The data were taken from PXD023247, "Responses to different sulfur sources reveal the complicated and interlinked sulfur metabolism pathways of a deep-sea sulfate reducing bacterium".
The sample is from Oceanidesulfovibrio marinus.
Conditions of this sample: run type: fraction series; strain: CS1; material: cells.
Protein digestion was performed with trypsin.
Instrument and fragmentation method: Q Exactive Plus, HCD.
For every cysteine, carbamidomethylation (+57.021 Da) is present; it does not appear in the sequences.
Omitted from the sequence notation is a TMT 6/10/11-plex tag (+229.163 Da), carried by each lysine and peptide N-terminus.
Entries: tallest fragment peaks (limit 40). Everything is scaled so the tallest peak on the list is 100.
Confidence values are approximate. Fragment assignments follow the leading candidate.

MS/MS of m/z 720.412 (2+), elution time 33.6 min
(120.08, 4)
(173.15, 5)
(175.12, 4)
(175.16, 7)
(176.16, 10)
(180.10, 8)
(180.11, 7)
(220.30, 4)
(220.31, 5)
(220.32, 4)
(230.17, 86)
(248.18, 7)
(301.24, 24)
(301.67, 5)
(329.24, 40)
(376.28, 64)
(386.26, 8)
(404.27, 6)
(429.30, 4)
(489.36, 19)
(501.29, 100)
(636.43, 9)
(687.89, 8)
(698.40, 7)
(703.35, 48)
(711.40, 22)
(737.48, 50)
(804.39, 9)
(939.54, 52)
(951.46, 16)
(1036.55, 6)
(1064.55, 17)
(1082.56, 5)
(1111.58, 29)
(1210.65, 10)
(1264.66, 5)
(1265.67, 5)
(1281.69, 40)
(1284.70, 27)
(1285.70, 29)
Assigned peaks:
y1 +K	376.28
y2 +I	489.36
y3 +F	636.43
y4 +T	737.48
y6 +SD	939.54
y8 +GD	1111.58
b1 +V	329.24
b2 +G	386.26
b3 +D	501.29
b5 +SD	703.35
b6 +T	804.39
b7 +F	951.46
b8 +I	1064.55
y7-H2O	1036.55
a1	301.24
parent-H2O++	711.40
immonium F	120.08
intact tag	230.17
Candidates, best first:
#1 VGDSDTFIK | 99%
Mods: only the fixed ones | Chemical formula: C59[13C]8H108N12[15N]2O20 | Matched intensity: 74% | Cleavages seen: 7 of 8 | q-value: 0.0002 | From protein: HypC/HybG/HupF family hydrogenase formation chaperone (DQK91_07045, A0A6P1ZLW3) | Species: Oceanidesulfovibrio marinus | Observed mass: 1438.809 Da